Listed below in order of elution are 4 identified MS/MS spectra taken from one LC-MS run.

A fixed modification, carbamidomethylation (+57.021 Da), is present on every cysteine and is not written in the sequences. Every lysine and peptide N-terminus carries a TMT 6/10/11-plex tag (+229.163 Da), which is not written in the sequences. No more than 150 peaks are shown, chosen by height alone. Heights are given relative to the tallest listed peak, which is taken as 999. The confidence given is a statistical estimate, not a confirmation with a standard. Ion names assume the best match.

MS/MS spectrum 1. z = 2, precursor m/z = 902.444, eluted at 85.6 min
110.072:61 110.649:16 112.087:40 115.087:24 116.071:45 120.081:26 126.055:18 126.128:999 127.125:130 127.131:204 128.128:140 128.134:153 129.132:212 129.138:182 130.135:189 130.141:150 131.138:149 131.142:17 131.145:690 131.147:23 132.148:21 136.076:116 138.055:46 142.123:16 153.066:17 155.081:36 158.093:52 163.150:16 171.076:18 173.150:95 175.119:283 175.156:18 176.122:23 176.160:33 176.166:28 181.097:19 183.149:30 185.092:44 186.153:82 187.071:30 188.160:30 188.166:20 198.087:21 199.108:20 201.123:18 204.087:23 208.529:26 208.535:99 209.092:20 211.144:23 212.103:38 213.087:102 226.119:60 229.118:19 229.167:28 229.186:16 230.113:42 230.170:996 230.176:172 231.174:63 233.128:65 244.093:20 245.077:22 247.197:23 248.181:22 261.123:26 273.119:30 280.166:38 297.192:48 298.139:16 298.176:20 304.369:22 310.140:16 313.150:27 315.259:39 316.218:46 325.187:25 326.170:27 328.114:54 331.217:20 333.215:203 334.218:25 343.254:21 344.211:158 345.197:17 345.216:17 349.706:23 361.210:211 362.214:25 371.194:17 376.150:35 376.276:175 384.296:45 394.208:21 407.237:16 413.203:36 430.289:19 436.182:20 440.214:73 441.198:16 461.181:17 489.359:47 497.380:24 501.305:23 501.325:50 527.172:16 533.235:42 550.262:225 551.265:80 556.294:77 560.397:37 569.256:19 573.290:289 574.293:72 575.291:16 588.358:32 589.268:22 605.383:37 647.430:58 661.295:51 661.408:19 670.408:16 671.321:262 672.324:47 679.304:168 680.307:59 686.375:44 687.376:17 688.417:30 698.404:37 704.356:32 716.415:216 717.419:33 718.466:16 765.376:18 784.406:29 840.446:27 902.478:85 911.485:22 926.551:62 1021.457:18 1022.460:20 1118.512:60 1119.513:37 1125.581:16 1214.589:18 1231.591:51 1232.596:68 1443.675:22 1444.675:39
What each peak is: 112.087 is imm(R-NH3); 126.128 is tag reporter; 127.125 is tag reporter; 127.131 is tag reporter; 128.128 is tag reporter; 128.134 is tag reporter; 129.132 is tag reporter; 129.138 is tag reporter; 130.135 is tag reporter; 130.141 is tag reporter; 131.138 is tag reporter; 131.142 is tag reporter; 131.145 is tag reporter; 131.147 is tag reporter; 132.148 is tag reporter isotope; 136.076 is imm(Y); 158.093 is y(1)-NH3; 175.119 is y(1); 176.122 is y(1) isotope; 226.119 is int. PGA; 230.170 is whole tag; 231.174 is whole tag isotope; 273.119 is y(2)-NH3; 325.187 is int. PGAV; 326.170 is int. PDL; 333.215 is a(1); 334.218 is a(1) isotope; 361.210 is b(1); 362.214 is b(1) isotope; 376.150 is int. PYD; 436.182 is y(3)-NH3; 440.214 is int. PGAVD; 441.198 is int. VDEP; 533.235 is y(4)-NH3; 550.262 is y(4); 551.265 is y(4) isotope; 569.256 is int. PGAVDE; 573.290 is b(3); 574.293 is b(3) isotope; 661.295 is y(5)-H2O; 679.304 is y(5); 680.307 is y(5) isotope; 686.375 is b(4); 687.376 is b(4) isotope; 840.446 is b(6); 911.485 is b(7); 1021.457 is y(9); 1022.460 is y(9) isotope; 1118.512 is y(10); 1119.513 is y(10) isotope; 1125.581 is b(9); 1231.591 is y(11); 1232.596 is y(11) isotope; 1443.675 is y(13); 1444.675 is y(13) isotope
Putative peptide: MPDLPGAVDEPYDR, probability 0.99
Formula: C76[13C]4H123N18[15N]O26S

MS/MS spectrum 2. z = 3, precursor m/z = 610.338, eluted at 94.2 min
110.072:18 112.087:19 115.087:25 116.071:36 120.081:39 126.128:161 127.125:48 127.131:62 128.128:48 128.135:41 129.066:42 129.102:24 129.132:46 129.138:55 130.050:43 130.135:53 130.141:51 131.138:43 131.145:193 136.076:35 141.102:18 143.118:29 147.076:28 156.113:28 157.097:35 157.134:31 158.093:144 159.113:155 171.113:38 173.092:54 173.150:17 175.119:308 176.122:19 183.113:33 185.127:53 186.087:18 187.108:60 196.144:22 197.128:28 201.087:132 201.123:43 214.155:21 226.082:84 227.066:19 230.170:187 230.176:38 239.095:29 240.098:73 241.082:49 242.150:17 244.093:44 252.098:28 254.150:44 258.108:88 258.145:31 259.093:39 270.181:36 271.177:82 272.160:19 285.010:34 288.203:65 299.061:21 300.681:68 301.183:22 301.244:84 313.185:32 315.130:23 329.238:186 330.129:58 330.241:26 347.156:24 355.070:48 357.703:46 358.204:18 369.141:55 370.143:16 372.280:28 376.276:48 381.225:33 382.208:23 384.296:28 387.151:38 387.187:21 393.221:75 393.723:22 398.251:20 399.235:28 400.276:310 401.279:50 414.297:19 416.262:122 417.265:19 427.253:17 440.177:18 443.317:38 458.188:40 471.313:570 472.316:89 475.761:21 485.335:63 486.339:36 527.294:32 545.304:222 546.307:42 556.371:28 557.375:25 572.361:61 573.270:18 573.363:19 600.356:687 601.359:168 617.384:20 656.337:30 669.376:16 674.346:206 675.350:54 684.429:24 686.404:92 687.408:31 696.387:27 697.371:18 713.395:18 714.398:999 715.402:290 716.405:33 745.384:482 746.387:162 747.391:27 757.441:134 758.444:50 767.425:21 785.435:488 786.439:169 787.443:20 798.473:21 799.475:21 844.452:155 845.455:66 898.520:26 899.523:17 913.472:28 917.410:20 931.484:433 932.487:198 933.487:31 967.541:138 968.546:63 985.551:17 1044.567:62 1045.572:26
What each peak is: 112.087 is imm(R-NH3); 126.128 is tag reporter; 127.125 is tag reporter; 127.131 is tag reporter; 128.128 is tag reporter; 128.135 is tag reporter; 129.132 is tag reporter; 129.138 is tag reporter; 130.135 is tag reporter; 130.141 is tag reporter; 131.138 is tag reporter; 131.145 is tag reporter; 143.118 is int. VA-CO; 157.134 is int. AL-CO; 158.093 is y(1)-NH3; 159.113 is int. SV-CO; 171.113 is int. VA; 173.092 is int. AE-CO; 175.119 is y(1); 176.122 is y(1) isotope; 183.113 is int. LS-H2O; 185.127 is int. AL; 186.087 is int. NA; 187.108 is int. SV; 201.087 is int. AE; 201.123 is int. LS; 214.155 is int. QI-CO; 226.082 is int. EN-H2O; 230.170 is whole tag; 240.098 is int. EQ-H2O; 241.082 is int. EE-H2O; 242.150 is int. QI; 244.093 is int. EN; 254.150 is int. ALS-H2O; 258.108 is int. EQ; 258.145 is int. SVA; 259.093 is int. EE; 271.177 is y(2)-NH3; 272.160 is int. ALS; 288.203 is y(2); 301.244 is a(1); 315.130 is int. AEN; 329.238 is b(1); 330.129 is int. AEE; 330.241 is b(1) isotope; 369.141 is int. EEQ-H2O; 370.143 is int. EEQ-H2O isotope; 372.280 is a(2); 387.151 is int. EEQ; 387.187 is int. SVAE; 398.251 is y(3)-H2O; 399.235 is y(3)-NH3; 400.276 is b(2); 401.279 is b(2) isotope; 416.262 is y(3); 417.265 is y(3) isotope; 443.317 is a(3); 458.188 is int. AEEQ; 471.313 is b(3); 472.316 is b(3) isotope; 527.294 is y(4)-H2O; 545.304 is y(4); 546.307 is y(4) isotope; 572.361 is a(4); 573.363 is a(4) isotope; 600.356 is b(4); 601.359 is b(4) isotope; 656.337 is y(5)-H2O; 674.346 is y(5); 675.350 is y(5) isotope; 686.404 is a(5); 687.408 is a(5) isotope; 696.387 is b(5)-H2O; 697.371 is b(5)-NH3; 714.398 is b(5); 715.402 is b(5) isotope; 716.405 is b(5) 2nd isotope; 745.384 is y(6); 746.387 is y(6) isotope; 747.391 is y(6) 2nd isotope; 757.441 is a(6); 758.444 is a(6) isotope; 767.425 is b(6)-H2O; 785.435 is b(6); 786.439 is b(6) isotope; 787.443 is b(6) 2nd isotope; 844.452 is y(7); 845.455 is y(7) isotope; 898.520 is b(7); 899.523 is b(7) isotope; 913.472 is y(8)-H2O; 931.484 is y(8); 932.487 is y(8) isotope; 933.487 is y(8) 2nd isotope; 967.541 is b(8)-H2O; 968.546 is b(8)-H2O isotope; 985.551 is b(8); 1044.567 is y(9); 1045.572 is y(9) isotope
Putative peptide: VAAENALSVAEEQIR, probability 0.99
Formula: C75[13C]4H134N21[15N]O27

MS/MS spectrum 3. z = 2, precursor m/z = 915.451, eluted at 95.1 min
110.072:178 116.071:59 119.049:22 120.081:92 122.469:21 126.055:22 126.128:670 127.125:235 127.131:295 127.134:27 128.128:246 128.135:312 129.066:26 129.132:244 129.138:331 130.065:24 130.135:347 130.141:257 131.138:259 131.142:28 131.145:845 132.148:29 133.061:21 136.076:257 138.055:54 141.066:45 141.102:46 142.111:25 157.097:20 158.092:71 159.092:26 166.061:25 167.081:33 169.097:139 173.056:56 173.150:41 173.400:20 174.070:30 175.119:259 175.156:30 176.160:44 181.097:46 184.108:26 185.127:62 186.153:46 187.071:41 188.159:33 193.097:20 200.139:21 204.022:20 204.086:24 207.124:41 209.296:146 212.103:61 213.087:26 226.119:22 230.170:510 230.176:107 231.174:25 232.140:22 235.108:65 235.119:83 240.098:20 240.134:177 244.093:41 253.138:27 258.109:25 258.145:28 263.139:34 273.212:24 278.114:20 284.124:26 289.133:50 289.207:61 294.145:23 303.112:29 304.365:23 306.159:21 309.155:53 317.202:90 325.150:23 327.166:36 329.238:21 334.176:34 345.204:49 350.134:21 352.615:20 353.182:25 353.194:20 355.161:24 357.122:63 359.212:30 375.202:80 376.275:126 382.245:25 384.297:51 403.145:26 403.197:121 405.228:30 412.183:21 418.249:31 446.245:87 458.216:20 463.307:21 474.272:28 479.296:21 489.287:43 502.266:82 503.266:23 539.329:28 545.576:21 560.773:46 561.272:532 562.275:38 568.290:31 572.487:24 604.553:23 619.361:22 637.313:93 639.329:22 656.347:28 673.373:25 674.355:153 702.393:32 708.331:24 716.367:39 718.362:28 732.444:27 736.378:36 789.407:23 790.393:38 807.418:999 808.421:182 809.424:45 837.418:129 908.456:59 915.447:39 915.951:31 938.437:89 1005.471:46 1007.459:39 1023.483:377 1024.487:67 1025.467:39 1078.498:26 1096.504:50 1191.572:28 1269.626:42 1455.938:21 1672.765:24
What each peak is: 126.128 is tag reporter; 127.125 is tag reporter; 127.131 is tag reporter; 127.134 is tag reporter; 128.128 is tag reporter; 128.135 is tag reporter; 129.132 is tag reporter; 129.138 is tag reporter; 130.135 is tag reporter; 130.141 is tag reporter; 131.138 is tag reporter; 131.142 is tag reporter; 131.145 is tag reporter; 132.148 is tag reporter isotope; 136.076 is imm(Y); 141.102 is int. PA-CO; 158.092 is y(1)-NH3; 169.097 is int. PA; 175.119 is y(1); 187.071 is int. AD; 213.087 is int. DP; 230.170 is whole tag; 231.174 is whole tag isotope; 235.108 is int. YA; 240.134 is int. PAA; 263.139 is int. YV; 284.124 is int. ADP; 289.133 is y(2)-NH3; 289.207 is a(1); 306.159 is y(2); 317.202 is b(1); 334.176 is int. AYV; 350.134 is int. YAD; 355.161 is int. ADPA; 403.197 is int. PAAY; 405.228 is y(3); 418.249 is a(2); 446.245 is b(2); 502.266 is int. PAAYV; 503.266 is int. PAAYV isotope; 561.272 is b(3); 562.275 is b(3) isotope; 568.290 is y(4); 639.329 is y(5); 656.347 is b(4)-H2O; 674.355 is b(4); 790.393 is y(7)-NH3; 807.418 is y(7); 808.421 is y(7) isotope; 809.424 is a(5); 837.418 is b(5); 908.456 is b(6); 915.447 is precursor^2; 915.951 is precursor^2 isotope; 1005.471 is b(7)-H2O; 1023.483 is b(7); 1024.487 is b(7) isotope; 1191.572 is b(9); 1269.626 is y(11)
Putative peptide: SEDIYADPAAYVMR, probability 0.99
Formula: C78[13C]4H125N18[15N]O26S

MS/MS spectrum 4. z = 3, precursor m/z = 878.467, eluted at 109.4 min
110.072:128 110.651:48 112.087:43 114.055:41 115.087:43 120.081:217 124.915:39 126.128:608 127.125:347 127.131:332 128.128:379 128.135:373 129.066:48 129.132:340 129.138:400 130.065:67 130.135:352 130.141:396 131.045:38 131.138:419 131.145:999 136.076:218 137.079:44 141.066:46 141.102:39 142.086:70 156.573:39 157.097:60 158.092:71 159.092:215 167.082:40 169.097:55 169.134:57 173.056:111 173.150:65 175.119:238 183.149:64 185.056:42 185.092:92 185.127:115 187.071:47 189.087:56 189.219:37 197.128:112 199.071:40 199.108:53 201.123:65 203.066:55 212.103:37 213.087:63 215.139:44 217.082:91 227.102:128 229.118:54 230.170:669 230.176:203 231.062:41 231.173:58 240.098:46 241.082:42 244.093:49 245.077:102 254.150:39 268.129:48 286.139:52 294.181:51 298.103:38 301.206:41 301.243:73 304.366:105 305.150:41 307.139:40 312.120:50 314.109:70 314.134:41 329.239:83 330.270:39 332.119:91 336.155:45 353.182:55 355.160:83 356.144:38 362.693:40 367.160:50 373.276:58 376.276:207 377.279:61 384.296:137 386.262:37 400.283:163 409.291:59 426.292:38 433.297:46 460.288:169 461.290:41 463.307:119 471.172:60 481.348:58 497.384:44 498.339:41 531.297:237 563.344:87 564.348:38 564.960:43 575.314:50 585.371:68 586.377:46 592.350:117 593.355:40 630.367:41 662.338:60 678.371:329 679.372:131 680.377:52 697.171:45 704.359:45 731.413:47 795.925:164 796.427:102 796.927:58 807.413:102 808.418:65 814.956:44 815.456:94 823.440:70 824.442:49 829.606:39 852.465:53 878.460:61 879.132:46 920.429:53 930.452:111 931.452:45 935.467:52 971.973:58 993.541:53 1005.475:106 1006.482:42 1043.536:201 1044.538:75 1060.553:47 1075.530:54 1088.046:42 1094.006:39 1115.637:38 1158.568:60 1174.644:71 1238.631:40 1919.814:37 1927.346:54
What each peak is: 112.087 is imm(R-NH3); 126.128 is tag reporter; 127.125 is tag reporter; 127.131 is tag reporter; 128.128 is tag reporter; 128.135 is tag reporter; 129.132 is tag reporter; 129.138 is tag reporter; 130.135 is tag reporter; 130.141 is tag reporter; 131.138 is tag reporter; 131.145 is tag reporter; 158.092 is y(1)-NH3; 175.119 is y(1); 230.170 is whole tag; 231.173 is whole tag isotope; 301.243 is a(1); 329.239 is b(1); 460.288 is y(4); 461.290 is y(4) isotope; 531.297 is b(3); 575.314 is y(5); 662.338 is b(4); 704.359 is y(6); 795.925 is b(10)^2; 796.427 is b(10)^2 isotope; 796.927 is b(10)^2 2nd isotope; 814.956 is y(12)^2; 852.465 is b(11)^2; 878.460 is precursor^3; 930.452 is y(8); 931.452 is y(8) isotope; 1005.475 is b(7); 1006.482 is b(7) isotope; 1043.536 is y(9); 1044.538 is y(9) isotope; 1158.568 is y(10)
Putative peptide: VSDMVEDKLDLPEEDITAR, probability 0.99
Formula: C107[13C]8H191N25[15N]2O40S

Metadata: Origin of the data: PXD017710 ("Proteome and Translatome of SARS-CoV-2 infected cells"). The sample comes from Homo sapiens. Sample details: run type: fraction series; material: cells; fraction: 2. Protease for the digest: trypsin. The fragmentation method was HCD, and the measurements were made on Q Exactive HF.